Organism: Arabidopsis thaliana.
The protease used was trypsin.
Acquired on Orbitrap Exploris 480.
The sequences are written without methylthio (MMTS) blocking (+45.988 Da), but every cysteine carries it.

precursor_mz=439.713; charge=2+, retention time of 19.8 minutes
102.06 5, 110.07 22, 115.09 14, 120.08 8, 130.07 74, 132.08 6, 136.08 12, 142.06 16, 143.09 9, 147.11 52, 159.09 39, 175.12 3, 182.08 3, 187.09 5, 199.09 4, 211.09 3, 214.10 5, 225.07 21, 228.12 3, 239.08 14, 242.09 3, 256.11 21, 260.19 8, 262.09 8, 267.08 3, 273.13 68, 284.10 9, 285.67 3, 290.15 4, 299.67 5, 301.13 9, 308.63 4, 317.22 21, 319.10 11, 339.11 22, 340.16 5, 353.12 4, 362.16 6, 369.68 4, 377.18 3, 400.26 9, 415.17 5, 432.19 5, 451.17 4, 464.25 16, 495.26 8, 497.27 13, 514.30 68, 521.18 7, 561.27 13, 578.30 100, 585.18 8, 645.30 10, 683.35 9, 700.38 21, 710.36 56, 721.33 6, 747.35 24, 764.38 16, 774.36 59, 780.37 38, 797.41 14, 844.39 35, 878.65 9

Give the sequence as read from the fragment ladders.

For precursor m/z 439.713 and charge 2+: neutral mass 877.411 Da.

Beginning at water plus a proton (19.018), read the y ions from the C-terminus:
y1 147.11: +128.09 = K
y2 260.19: +113.08 = L/I
y3 317.22: +57.03 = G
y4 464.25: +147.03 = M(+15.99)
y5 578.30: +114.05 = N
y6 764.38: +186.08 = W
How far from the last y ion to MH+? 114.04 = N

b ladder (N-terminus first), start = proton (1.007):
b2 301.13: +300.12 = possibly H + Y, or N + W (order not shown)
b3 415.17: +114.04 = N

The matching peptide is NWNM(ox)GIK; 877.412 Da is its calculated mass. The steps do not tell L from I, so the letters chosen there are not shown by the ladders.

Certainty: 0.99
Assigned peaks: 147.11 y1; 159.09 imm. W; 260.19 y2; 273.13 a2; 284.10 b2-NH3; 301.13 b2; 317.22 y3; 319.10 int NM(ox)G; 415.17 b3; 432.19 int NM(ox)GI; 464.25 y4; 514.30 y5-CH4SO; 561.27 y5-NH3; 578.30 y5; 700.38 y6-CH4SO; 747.35 y6-NH3; 764.38 y6